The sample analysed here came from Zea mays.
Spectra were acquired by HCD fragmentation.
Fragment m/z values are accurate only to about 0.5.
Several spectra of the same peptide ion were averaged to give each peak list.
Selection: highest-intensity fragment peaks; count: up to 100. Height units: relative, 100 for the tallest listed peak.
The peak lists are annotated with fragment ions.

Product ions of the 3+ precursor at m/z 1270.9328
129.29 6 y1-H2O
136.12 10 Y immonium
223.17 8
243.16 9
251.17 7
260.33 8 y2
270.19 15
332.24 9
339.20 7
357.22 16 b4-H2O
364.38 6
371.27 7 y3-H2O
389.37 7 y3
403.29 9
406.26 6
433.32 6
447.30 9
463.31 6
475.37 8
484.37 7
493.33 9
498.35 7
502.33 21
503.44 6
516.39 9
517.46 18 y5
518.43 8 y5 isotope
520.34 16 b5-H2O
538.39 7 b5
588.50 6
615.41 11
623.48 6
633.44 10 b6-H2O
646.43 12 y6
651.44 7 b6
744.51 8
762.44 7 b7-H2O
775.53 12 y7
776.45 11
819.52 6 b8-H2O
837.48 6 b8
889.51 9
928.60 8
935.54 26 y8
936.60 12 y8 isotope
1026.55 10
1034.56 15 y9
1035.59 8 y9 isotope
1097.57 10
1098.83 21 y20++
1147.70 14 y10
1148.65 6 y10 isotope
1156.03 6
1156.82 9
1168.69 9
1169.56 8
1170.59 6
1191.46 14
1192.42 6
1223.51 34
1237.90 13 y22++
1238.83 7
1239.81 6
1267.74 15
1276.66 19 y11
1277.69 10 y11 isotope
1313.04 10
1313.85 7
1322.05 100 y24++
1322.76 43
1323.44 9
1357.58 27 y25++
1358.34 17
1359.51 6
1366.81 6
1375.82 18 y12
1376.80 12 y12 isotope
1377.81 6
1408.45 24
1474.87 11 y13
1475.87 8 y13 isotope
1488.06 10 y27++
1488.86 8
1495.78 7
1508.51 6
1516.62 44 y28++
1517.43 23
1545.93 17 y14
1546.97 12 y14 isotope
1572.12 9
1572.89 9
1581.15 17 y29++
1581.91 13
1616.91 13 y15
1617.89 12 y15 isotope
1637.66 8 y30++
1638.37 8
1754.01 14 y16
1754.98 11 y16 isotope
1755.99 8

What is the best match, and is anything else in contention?
  STVSYLEGC(cam)TAPAYDSNQLHAAVVELVC(cam)EEGAEIK (confidence 99%)

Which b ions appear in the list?
b5, b6 and b8.

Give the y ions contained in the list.
y2, y3, y5, y6, y7, y8, y9, y10, y11, y12, y13, y14, y15, y16, y20, y22, y24, y25, y27, y28, y29 and y30.

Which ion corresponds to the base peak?
The signal at m/z 1322.05 corresponds to y24++, namely the last 24 residues (PAYDSNQLHAAVVELVCEEGAEIK), charge 2+.

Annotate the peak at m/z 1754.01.
The signal at m/z 1754.01 corresponds to y16, namely the last 16 residues (HAAVVELVCEEGAEIK), charge 1+.